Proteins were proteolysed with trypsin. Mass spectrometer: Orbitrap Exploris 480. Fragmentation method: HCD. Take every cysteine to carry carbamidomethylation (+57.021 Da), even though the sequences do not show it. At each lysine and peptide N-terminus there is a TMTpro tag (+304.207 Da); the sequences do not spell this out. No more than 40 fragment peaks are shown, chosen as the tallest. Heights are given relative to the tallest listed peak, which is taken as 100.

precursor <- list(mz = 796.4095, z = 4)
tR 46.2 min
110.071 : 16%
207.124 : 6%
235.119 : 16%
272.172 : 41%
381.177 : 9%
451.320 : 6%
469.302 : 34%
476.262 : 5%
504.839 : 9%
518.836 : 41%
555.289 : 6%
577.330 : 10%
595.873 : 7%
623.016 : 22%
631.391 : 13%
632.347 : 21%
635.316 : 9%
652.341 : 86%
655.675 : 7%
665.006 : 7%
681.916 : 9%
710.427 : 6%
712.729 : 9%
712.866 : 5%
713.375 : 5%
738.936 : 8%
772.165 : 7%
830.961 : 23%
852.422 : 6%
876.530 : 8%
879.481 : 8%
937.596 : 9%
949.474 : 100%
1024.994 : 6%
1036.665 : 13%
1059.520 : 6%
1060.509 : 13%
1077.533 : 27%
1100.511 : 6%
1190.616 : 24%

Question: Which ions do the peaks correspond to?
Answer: y_9 at 949.474, y_6 at 652.341, b_4++ at 518.836, y_2 at 272.172, b_3++ at 469.302, y_10 at 1077.533, y_11 at 1190.616, b_12-H3PO4++ at 830.961, imm H at 110.071, int(PH) at 235.119, y_10-NH3 at 1060.509, b_4 at 1036.665, b_7++ at 631.391, b_3 at 937.596, y_6-NH3 at 635.316, b_8++ at 681.916, int(EPPG) at 381.177, b_10++ at 738.936, b_13-H3PO4++ at 879.481, b_14+++ at 665.006, b_6++ at 595.873, int(PH-CO) at 207.124, y_21-H3PO4++ at 1024.994, y_5 at 555.289, y_10-H2O at 1059.520, y_8 at 852.422, b_9++ at 710.427, y_13++ at 712.866, int(PHLQ) at 476.262

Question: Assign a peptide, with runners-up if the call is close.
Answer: KAEVPGATGGDS[+79.9663]PHLQPAEPPGEPR
Conf.: 0.99